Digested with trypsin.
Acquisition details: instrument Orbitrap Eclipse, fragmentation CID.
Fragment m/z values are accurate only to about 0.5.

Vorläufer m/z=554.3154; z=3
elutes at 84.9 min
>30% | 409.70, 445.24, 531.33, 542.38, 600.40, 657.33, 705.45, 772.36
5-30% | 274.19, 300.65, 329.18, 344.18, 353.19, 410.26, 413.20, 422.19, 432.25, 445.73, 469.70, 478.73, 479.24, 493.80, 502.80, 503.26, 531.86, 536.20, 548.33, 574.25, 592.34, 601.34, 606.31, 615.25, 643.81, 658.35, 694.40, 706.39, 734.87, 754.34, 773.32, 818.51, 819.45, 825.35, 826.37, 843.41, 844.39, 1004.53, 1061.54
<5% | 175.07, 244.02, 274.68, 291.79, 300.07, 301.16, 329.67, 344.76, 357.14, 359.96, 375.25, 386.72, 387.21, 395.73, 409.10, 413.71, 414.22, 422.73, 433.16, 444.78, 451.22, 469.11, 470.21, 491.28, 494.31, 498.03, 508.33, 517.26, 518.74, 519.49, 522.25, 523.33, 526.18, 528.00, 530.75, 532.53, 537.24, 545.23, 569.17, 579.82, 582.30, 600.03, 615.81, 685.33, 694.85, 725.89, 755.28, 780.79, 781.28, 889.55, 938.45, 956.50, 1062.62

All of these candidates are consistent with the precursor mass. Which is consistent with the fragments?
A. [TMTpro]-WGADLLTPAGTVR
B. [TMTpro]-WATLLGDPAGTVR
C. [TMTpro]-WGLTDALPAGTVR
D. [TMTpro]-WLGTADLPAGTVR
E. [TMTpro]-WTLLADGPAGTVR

Option E: [TMTpro]-WTLLADGPAGTVR. b and y ions that find a matching peak: 12 for A, 12 for B, 11 for C, 10 for D and 22 for E.

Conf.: 99%
Fragment annotation: y1 at 175.07 | y2 at 274.19 | y6(2+) at 300.65 | y7(2+) at 329.18 | b3(2+) at 353.19 | y3 at 375.25 | y8(2+) at 386.72 | b4(2+) at 409.70 | y9-18(2+) at 413.20 | y9(2+) at 422.19 | y4 at 432.25 | y4 13C at 433.16 | b5(2+) at 445.24 | y10-18(2+) at 469.70 | y10(2+) at 478.73 | b1 at 491.28 | b6(2+) at 502.80 | y5 at 503.26 | b7(2+) at 531.33 | b2 at 592.34 | y6 at 600.40 | y6 13C at 601.34 | b9(2+) at 615.25 | y7 at 657.33 | y7 13C at 658.35 | b3 at 705.45 | b3 13C at 706.39 | y8-18 at 754.34 | y8-18 13C at 755.28 | y8 at 772.36 | y8 13C at 773.32 | b4 at 818.51 | b4 13C at 819.45 | y9 at 843.41 | y9 13C at 844.39 | b5 at 889.55 | y10 at 956.50 | b6 at 1004.53 | b7 at 1061.54 | b7 13C at 1062.62